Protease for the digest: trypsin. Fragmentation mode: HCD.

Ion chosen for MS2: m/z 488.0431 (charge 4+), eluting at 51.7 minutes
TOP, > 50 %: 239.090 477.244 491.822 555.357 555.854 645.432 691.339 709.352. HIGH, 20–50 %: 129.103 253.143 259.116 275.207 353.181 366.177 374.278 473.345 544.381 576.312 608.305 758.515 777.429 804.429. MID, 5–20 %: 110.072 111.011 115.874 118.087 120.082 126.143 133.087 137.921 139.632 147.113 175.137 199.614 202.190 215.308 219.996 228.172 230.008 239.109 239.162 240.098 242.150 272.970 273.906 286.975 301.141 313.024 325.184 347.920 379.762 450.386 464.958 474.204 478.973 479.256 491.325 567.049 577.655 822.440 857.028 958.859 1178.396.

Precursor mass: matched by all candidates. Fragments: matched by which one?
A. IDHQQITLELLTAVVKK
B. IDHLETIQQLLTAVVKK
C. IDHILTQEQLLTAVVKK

Candidate B. b and y ions that find a matching peak: 9 for A, 13 for B and 10 for C.

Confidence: confident, 99%
Fragment ions:
- 147.113: y1
- 275.207: y2
- 374.278: y3
- 473.345: y4
- 544.381: y5
- 645.432: y6
- 758.515: y7
- 379.762: y7++
- 366.177: b3
- 479.256: b4
- 608.305: b5
- 709.352: b6
- 822.440: b7
- 129.103: y1-H2O
- 491.325: y9-H2O++
- 491.822: y9-NH3++
- 555.357: y10-H2O++
- 555.854: y10-NH3++
- 691.339: b6-H2O
- 804.429: b7-H2O
- 228.172: internal VK
- 242.150: internal IQ
- 110.072: Imm-H